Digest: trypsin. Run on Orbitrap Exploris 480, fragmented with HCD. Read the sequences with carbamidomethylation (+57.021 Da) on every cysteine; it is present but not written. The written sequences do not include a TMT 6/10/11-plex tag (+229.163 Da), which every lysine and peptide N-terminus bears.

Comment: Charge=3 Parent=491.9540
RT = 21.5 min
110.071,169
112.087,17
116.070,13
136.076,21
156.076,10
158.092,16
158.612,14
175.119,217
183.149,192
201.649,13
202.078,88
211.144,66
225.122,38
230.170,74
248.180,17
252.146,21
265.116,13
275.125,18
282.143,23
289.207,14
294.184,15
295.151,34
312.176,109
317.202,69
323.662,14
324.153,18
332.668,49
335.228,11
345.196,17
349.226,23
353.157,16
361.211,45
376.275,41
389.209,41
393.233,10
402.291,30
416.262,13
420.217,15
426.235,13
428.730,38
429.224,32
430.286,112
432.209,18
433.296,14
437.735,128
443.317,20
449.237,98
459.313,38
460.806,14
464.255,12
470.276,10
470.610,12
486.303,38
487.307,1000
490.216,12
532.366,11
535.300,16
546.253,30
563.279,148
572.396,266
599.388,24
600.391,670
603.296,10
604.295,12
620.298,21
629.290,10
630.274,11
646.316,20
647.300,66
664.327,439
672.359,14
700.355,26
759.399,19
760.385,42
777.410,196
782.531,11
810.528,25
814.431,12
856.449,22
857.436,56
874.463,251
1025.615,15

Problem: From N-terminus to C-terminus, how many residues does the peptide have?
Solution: It contains 11 residues.

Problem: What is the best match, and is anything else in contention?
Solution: SLGIPLTNHHR [99%]

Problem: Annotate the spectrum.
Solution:
110.07 imm H
112.09 imm R-NH3
158.09 y(1)-NH3+
175.12 y(1)+
183.15 internal IP-CO
211.14 internal IP
225.12 y(3)++
230.17 intact tag
275.13 internal HH
282.14 y(4)++
289.21 a(1)+
295.15 y(2)-NH3+
312.18 y(2)+
317.20 b(1)+
323.66 y(5)-H2O++
324.15 y(5)-NH3++
332.67 y(5)++
353.16 internal TNH
389.21 y(6)++
402.29 a(2)+
426.24 internal PLTN
428.73 y(7)-H2O++
429.22 y(7)-NH3++
430.29 b(2)+
432.21 y(3)-NH3+
437.74 y(7)++
449.24 y(3)+
459.31 a(3)+
487.31 b(3)+
490.22 internal TNHH
546.25 y(4)-NH3+
563.28 y(4)+
572.40 a(4)+
600.39 b(4)+
646.32 y(5)-H2O+
647.30 y(5)-NH3+
664.33 y(5)+
700.36 internal PLTNHH
759.40 y(6)-H2O+
760.39 y(6)-NH3+
777.41 y(6)+
782.53 a(6)+
810.53 b(6)+
856.45 y(7)-H2O+
857.44 y(7)-NH3+
874.46 y(7)+
1025.62 b(8)+

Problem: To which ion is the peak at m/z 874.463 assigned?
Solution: The peak at m/z 874.463 belongs to y(7)+, i.e. the last 7 residues (PLTNHHR), charge 1+.

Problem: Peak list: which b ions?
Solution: b1, b2, b3, b4, b6 and b8.

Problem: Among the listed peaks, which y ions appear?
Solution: y1, y2, y3, y4, y5, y6 and y7.

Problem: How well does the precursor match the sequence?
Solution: From the calculated m/z, 491.9544, an error of -0.9 ppm follows.